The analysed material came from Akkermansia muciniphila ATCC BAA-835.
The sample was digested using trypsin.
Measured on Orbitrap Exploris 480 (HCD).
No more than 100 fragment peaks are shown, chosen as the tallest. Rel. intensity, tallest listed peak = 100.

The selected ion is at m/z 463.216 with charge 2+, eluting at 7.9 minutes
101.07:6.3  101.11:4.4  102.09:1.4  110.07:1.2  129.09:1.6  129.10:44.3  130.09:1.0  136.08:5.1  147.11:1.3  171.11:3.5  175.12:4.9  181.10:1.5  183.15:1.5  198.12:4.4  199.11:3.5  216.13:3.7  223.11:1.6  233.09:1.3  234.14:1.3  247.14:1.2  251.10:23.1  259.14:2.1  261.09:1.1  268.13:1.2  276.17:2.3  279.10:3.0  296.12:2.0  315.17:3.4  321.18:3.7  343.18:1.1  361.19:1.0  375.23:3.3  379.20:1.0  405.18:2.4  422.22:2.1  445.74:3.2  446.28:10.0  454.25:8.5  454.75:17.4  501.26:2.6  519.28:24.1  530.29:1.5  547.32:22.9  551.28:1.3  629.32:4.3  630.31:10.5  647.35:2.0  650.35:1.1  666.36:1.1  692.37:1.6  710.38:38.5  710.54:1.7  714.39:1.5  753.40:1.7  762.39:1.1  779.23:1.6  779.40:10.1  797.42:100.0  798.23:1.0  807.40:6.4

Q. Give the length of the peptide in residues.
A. 8 residues.

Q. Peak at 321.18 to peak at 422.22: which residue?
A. Observed 101.04, residue mass 101.05, matched to threonine (T).

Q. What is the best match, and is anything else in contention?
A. DYQPTSSK
Reliability: 0.99

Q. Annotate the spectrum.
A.
147.11	y(1)
234.14	y(2)
321.18	y(3)
422.22	y(4)
519.28	y(5)
279.10	b(2)
129.10	y(1)-18
130.09	y(1)-17
216.13	y(2)-18
501.26	y(5)-18
629.32	y(6)-18
630.31	y(6)-17
315.17	y(6)-18^2+
261.09	b(2)-18
251.10	a(2)
101.07	immonium Q
101.11	immonium K
136.08	immonium Y

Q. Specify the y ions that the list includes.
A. y1, y2, y3, y4 and y5.